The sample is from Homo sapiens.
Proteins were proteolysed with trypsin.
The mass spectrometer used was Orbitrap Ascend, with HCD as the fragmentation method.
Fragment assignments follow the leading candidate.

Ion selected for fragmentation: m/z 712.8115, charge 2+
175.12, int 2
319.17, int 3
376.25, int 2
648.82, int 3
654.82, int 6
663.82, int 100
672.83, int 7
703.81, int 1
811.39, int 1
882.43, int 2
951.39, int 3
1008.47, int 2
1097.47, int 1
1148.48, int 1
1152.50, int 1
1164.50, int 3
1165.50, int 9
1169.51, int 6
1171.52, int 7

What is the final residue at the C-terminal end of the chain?
Arginine, symbol R.

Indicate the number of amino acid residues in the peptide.
11 residues long.

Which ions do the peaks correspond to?
| m/z | ion |
|---|---|
| 175.12 | y1 |
| 319.17 | y3 |
| 376.25 | b1 |
| 811.39 | b5 |
| 882.43 | b6 |
| 951.39 | y10-H3PO4 |
| 1008.47 | b8-H3PO4 |
| 663.82 | prec-H3PO4++ |
| 703.81 | prec-H2O++ |

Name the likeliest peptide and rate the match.
[TMTpro]-ASC[Carbamidomethyl]STAGS[Phospho]GSR
Assignment confidence: 0.95

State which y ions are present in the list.
y1 and y3.

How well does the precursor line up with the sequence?
From the calculated m/z, 712.8117, an error of -0.2 ppm follows.